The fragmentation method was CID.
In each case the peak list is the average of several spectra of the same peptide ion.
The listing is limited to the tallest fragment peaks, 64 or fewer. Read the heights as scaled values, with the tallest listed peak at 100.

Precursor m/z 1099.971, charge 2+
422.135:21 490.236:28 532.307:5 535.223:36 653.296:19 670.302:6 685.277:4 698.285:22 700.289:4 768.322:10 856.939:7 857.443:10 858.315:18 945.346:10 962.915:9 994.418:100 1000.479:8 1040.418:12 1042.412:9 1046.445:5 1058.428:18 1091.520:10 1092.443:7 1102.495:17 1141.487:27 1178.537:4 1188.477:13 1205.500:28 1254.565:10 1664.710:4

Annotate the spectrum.
- 490.236: y4
- 653.296: y5 +Y
- 768.322: y6 +D
- 994.418: y8 +PE
- 1141.487: y9 +F
- 1254.565: y10 +L
- 1664.710: y13 +YC[Carbamidomethyl]S
- 962.915: y15(2+) +FL
- 422.135: b3 +NC[Carbamidomethyl]F
- 535.223: b4 +L
- 698.285: b5 +Y
- 858.315: b6 +C[Carbamidomethyl]
- 945.346: b7 +S
- 1058.428: b8 +L
- 1205.500: b9 +F
- 1040.418: b8-H2O
- 1188.477: b9-NH3

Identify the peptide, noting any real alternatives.
NC[Carbamidomethyl]FLYC[Carbamidomethyl]SLFPEDYPMSR (prob. 99%)

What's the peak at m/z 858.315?
Peak at m/z 858.315, assigned b6: the first 6 residues (NCFLYC), charge 1+.